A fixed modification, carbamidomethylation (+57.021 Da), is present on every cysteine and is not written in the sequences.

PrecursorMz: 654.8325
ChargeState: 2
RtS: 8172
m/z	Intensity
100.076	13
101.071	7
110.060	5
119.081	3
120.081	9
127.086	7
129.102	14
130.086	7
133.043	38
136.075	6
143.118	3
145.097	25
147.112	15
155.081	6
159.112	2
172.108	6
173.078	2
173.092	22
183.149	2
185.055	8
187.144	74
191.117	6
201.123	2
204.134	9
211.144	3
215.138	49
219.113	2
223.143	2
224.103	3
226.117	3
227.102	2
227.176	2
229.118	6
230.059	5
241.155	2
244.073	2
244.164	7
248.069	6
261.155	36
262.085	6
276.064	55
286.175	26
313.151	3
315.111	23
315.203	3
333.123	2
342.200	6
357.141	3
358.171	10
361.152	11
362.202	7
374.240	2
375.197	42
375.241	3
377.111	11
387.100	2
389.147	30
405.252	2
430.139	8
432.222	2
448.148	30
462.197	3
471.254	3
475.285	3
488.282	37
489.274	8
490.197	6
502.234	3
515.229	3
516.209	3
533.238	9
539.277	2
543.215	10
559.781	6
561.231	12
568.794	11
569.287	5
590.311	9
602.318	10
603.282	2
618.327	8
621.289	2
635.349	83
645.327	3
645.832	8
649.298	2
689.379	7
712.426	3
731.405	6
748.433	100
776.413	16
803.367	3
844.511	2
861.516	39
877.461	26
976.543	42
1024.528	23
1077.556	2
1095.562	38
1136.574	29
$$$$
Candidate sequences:
1) ATCDIIFLNGGK: 99%
Elemental formula: C57H93N15O18S; Monoisotopic mass: 1307.6544 Da; Mass error: -3.0 ppm; Explained intensity: 64%; From protein: Succinate--CoA ligase [GDP-forming] subunit beta, mitochondrial (SUCLG2, Q96I99); Taxon: Homo sapiens; Order taken from the database: A1-T2
Fragment ions: 120.08 is immonium F, 129.10 is y(1)-H2O, 130.09 is y(1)-NH3, 133.04 is immonium C(cam), 145.10 is a(2), 147.11 is y(1), 155.08 is b(2)-H2O, 173.09 is b(2), 201.12 is internal DI-CO, 204.13 is y(2), 227.18 is internal II, 229.12 is internal DI, 244.07 is internal TC-H2O, 248.07 is internal CD-CO, 261.16 is y(3), 262.09 is internal TC, 276.06 is internal CD, 315.11 is b(3)-H2O, 333.12 is b(3), 342.20 is internal DII, 358.17 is y(4)-NH3, 374.24 is internal IIF, 375.20 is y(4), 377.11 is internal TCD, 389.15 is internal CDI, 430.14 is b(4)-H2O, 432.22 is internal FLNG, 448.15 is b(4), 471.25 is y(5)-NH3, 488.28 is y(5), 490.20 is internal TCDI, 502.23 is internal CDII, 533.24 is a(5), 559.78 is y(10)-H2O^2+, 561.23 is b(5), 568.79 is y(10)^2+, 618.33 is y(6)-NH3, 635.35 is y(6), 645.83 is precursor-H2O^2+, 731.41 is y(7)-NH3, 748.43 is y(7), 803.37 is b(7)-H2O, 861.52 is y(8), 976.54 is y(9), 1136.57 is y(10)

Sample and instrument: The material is from Homo sapiens. The sample: material: colorectal tissue, microdissected cells (FFPE); clinical group: normal mucosa. Ions fragmented via HCD.